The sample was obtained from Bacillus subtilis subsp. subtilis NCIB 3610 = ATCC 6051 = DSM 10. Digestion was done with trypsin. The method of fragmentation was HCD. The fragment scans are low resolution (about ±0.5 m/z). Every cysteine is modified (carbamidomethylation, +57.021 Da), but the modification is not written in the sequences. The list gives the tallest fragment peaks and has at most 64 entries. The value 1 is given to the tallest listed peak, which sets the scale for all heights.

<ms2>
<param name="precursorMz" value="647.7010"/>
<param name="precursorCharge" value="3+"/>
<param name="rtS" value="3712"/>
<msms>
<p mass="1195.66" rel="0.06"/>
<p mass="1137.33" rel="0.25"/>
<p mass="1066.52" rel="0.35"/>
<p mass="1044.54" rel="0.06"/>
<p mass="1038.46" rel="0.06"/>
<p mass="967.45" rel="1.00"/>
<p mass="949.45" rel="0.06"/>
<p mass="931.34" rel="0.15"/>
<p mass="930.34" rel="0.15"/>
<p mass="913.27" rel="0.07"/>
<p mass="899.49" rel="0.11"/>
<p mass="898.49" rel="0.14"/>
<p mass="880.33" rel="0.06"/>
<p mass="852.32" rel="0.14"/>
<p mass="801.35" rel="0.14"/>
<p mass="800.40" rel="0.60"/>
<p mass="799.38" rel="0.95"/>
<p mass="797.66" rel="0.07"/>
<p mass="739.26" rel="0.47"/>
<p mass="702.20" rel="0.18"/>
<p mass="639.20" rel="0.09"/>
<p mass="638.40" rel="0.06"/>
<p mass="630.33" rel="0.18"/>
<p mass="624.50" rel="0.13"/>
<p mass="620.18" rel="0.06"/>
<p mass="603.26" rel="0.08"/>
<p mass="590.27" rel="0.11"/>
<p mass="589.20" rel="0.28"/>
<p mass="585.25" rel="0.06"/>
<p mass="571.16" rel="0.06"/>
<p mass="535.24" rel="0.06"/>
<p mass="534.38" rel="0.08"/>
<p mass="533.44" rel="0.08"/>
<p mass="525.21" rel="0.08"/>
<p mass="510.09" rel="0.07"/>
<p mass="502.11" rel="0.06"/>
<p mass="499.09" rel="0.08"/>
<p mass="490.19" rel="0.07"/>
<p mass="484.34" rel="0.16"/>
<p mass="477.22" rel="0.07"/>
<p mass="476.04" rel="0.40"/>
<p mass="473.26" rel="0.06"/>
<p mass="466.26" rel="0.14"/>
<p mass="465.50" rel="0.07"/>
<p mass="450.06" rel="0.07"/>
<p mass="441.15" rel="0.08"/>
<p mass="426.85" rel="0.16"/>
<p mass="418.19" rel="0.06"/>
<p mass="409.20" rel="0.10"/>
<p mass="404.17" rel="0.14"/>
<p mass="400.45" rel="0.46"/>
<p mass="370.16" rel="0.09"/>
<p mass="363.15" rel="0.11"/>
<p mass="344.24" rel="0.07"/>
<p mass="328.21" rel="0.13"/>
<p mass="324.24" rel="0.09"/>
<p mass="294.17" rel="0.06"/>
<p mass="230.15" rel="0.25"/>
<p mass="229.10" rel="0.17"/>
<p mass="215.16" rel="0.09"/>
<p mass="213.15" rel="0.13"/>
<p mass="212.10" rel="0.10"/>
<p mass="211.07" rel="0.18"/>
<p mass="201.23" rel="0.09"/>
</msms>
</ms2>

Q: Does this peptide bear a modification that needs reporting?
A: No, nothing to report.

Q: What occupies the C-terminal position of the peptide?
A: Arginine (R)

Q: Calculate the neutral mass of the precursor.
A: It is 1940.081 Da, since (m/z − 1.00728) × 3 gives that value.

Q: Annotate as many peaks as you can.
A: 363.15 y3 | 476.04 y4 | 589.20 y5 | 799.38 y7 | 400.45 y7++ | 898.49 y8 | 213.15 b2 | 328.21 b3 | 441.15 b4 | 930.34 b9 | 571.16 y5-H2O | 880.33 y8-H2O | 913.27 b9-NH3 | 702.20 b6 or y6 | 477.22 y4 13C | 590.27 y5 13C | 800.40 y7 13C | 899.49 y8 13C

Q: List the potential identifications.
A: IVDLCTGNGIVPLLLSTR (almost certain)

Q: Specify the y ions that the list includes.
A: y3, y4, y5, y7 and y8.

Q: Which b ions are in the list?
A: b2, b3, b4 and b9.

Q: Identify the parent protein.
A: Probable RNA methyltransferase YabB (yabB, P37543), residues 49 to 66.